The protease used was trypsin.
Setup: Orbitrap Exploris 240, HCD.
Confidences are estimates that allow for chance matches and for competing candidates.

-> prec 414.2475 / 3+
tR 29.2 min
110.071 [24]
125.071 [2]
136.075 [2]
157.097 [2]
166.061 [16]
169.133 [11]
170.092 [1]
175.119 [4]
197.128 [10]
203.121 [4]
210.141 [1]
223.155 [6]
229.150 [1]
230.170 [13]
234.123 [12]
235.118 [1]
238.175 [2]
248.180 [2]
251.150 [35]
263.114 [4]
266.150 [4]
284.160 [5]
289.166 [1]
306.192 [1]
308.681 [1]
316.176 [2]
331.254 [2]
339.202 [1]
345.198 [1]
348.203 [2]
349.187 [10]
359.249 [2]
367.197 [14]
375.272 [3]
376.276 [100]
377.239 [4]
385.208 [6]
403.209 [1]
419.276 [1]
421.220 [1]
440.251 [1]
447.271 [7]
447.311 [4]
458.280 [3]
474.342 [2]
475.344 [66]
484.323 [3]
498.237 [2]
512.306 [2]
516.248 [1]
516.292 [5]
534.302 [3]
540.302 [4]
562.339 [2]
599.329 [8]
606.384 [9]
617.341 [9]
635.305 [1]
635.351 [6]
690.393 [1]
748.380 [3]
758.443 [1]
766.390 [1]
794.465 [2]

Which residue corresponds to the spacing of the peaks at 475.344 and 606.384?
Here the gap is 131.040, a match for methionine (M) with its residue mass of 131.040.

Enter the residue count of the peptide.
9 amino acid residues.

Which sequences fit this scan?
IHPVSTMVK(tmt) 99%

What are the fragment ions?
376.276: y1+
475.344: y2+
238.175: y2++
606.384: y3+
794.465: y5+
251.150: b2+
348.203: b3+
447.271: b4+
534.302: b5+
635.351: b6+
766.390: b7+
359.249: y1-NH3+
516.292: b5-H2O+
617.341: b6-H2O+
748.380: b7-H2O+
223.155: a2+
419.276: a4+
169.133: internal-PV-CO
197.128: internal-PV
235.118: internal-HP
266.150: internal-PVS-H2O
284.160: internal-PVS
385.208: internal-PVST
421.220: internal-HPVS
516.248: internal-PVSTM
110.071: imm H
230.170: whole tag

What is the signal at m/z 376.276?
m/z 376.276 is identified as y1+, representing the last residue (K), charge 1+.

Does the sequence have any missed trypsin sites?
None were missed.

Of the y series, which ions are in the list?
y1, y2, y3 and y5.